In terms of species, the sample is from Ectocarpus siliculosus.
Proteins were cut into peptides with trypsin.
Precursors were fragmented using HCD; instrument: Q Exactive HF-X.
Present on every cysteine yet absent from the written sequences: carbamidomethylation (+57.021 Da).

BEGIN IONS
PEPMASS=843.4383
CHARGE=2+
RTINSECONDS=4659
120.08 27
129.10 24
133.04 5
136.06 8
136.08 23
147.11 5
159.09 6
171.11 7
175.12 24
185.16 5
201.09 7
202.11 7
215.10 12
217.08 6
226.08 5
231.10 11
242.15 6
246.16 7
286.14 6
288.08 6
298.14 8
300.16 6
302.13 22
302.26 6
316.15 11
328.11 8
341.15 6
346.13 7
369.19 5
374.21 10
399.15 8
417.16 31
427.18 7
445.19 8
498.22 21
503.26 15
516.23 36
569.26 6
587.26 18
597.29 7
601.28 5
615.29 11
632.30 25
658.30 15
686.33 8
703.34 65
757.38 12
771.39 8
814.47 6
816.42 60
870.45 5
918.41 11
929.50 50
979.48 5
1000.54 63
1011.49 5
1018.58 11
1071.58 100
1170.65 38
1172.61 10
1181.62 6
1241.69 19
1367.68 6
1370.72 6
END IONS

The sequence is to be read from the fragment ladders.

Converting the precursor at m/z 843.4383 (2+) to neutral mass gives 1684.862 Da.

y ions: C-terminus first, starting mass water plus a proton (19.018):
y1 175.12: +156.10 = R
y2 246.16: +71.04 = A
y3 374.21: +128.05 = Q
y4 503.26: +129.05 = E
y5 632.30: +129.04 = E
y6 703.34: +71.04 = A
y7 816.42: +113.08 = L/I
y8 929.50: +113.08 = L/I
y9 1000.54: +71.04 = A
y10 1071.58: +71.04 = A
y11 1170.65: +99.07 = V
y12 1241.69: +71.04 = A
y13 1370.72: +129.03 = E
Last y ion to whole peptide (MH+): 315.15 = an unread stretch

We read the b series from the N-terminus, starting from a proton (1.007):
b2 215.10: +214.09 = possibly D + V
b3 316.15: +101.05 = T
b4 445.19: +129.04 = E
b5 516.23: +71.04 = A
b6 615.29: +99.06 = V
b8 757.38: +142.09 = a mass that would fit A + A
b9 870.45: +113.07 = L/I

Combined: {214.09}TEAVAALLAEEQAR. These steps give only the mass of each gap. Any L could be I.

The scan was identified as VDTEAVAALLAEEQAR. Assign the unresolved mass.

- VD: calculated 214.095, observed 214.09
The peptide's calculated mass is 1684.863 Da.

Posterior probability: 0.99
Annotation: 171.11: internal AV | 175.12: y_1 | 201.09: internal EA | 215.10: b_2 | 217.08: internal DT | 231.10: internal TE | 242.15: internal AVA | 246.16: y_2 | 298.14: b_3-H2O | 300.16: internal EAV | 302.13: internal TEA | 316.15: b_3 | 328.11: internal DTE-H2O | 346.13: internal DTE | 374.21: y_3 | 417.16: internal DTEA | 427.18: b_4-H2O | 445.19: b_4 | 498.22: b_5-H2O | 503.26: y_4 | 516.23: b_5 | 597.29: b_6-H2O | 615.29: b_6 | 632.30: y_5 | 703.34: y_6 | 757.38: b_8 | 816.42: y_7 | 870.45: b_9 | 929.50: y_8 | 1000.54: y_9 | 1071.58: y_10 | 1170.65: y_11 | 1241.69: y_12 | 1370.72: y_13